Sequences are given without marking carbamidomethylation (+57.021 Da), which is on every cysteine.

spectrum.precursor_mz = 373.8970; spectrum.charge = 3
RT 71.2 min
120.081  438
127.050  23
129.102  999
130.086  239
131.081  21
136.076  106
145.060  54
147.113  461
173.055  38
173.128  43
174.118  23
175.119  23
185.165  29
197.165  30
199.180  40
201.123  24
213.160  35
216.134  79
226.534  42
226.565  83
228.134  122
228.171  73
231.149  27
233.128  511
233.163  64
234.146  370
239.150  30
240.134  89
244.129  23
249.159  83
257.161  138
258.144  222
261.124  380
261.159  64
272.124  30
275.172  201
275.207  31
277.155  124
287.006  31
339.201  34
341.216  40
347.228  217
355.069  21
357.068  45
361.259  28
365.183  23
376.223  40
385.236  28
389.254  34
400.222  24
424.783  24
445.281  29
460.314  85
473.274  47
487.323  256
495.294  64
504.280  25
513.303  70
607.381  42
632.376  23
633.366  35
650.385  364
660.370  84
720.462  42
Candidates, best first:
1) DGVKLFLLSK: 0.99
Chemical formula: C53H90N12O14 | Monoisotopic mass: 1118.6699 Da | Share of listed intensity explained: 48% | Cleavages seen: 8 of 9 | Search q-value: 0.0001 | Protein: Cysteine--tRNA ligase (cysS, H9UAR3) | Position in protein: 289-298 | Precursor neutral mass: 1118.669 Da | Residues whose order the peaks leave open: D1-G2
Assigned peaks:
ion	m/z
imm. F	120.081
y1-H2O	129.102
y1-NH3	130.086
a2	145.060
y1	147.113
b2	173.055
y3^2+	174.118
y2-H2O	216.134
y2	234.146
a3	244.129
b3	272.124
y3	347.228
int. KLF	389.254
b4	400.222
y7^2+	424.783
y4	460.314
b5-H2O	495.294
b5	513.303
y5	607.381
a6	632.376
b6	660.370
y6	720.462

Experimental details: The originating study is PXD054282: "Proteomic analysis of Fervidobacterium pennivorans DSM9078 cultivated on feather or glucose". Sample source (organism): Fervidobacterium pennivorans DSM 9078. Conditions of this sample: strain: DSM 9078; genome: CP003260. Digestion protease: trypsin. Source instrument: Orbitrap Exploris 480.